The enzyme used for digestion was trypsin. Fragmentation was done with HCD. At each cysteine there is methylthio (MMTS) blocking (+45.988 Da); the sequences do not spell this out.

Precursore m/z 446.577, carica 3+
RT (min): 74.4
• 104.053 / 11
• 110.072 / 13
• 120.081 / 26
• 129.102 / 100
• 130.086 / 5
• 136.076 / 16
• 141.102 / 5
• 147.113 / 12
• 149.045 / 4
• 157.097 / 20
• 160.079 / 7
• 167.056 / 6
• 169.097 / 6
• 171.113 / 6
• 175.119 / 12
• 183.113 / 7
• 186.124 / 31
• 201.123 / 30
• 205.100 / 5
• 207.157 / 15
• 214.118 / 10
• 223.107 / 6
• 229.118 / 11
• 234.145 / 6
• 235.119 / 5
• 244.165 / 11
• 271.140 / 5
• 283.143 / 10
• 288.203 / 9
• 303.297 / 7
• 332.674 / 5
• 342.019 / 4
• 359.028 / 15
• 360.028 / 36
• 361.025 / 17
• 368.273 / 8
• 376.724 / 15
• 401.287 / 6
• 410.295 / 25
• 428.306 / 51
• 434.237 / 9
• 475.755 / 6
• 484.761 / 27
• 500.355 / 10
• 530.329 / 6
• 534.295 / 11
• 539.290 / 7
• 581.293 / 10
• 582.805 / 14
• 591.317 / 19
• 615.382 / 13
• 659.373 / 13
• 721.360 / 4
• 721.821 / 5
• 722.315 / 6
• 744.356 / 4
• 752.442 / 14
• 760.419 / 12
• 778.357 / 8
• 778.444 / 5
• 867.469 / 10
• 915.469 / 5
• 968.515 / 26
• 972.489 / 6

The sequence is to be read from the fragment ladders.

Converting the precursor at m/z 446.577 (3+) to neutral mass gives 1336.709 Da.

y ions: C-terminus first, starting mass water plus a proton (19.018):
y1 175.119: +156.101 = R
y2 288.203: +113.084 = L/I
y3 401.287: +113.084 = L/I
y4 500.355: +99.068 = V
y5 615.382: +115.027 = D
y6 752.442: +137.060 = H
y7 867.469: +115.027 = D
y8 968.515: +101.046 = T
Remaining mass between the last y ion and MH+: 369.20 = an unassigned stretch

Reading the b ions from the N-terminus, with a proton (1.007) as the start:
b(n) 157.097: +156.090 = a gap consistent with R, or G + V
b(n) 271.140: +114.043 = N

From b 271.140, y 968.515 and the neutral mass: 99.07 = V

Together the steps give [156.090 Da]NVTDHDVLLR, with each open stretch written as its mass. L = Leu or Ile.

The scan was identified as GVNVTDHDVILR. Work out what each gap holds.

156.090 = GV (calculated 156.090)
Calculated mass 1336.710 Da; observed 1336.709 Da.

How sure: 0.99
Assigned peaks: 110.072 [H immonium], 129.102 [a2], 157.097 [b2], 175.119 [y1], 271.140 [b3], 288.203 [y2], 376.724 [y6++], 401.287 [y3], 434.237 [y7++], 475.755 [y8-H2O++], 484.761 [y8++], 500.355 [y4], 534.295 [y9++], 582.805 [y10-NH3++], 591.317 [y10++], 615.382 [y5], 752.442 [y6], 867.469 [y7], 968.515 [y8]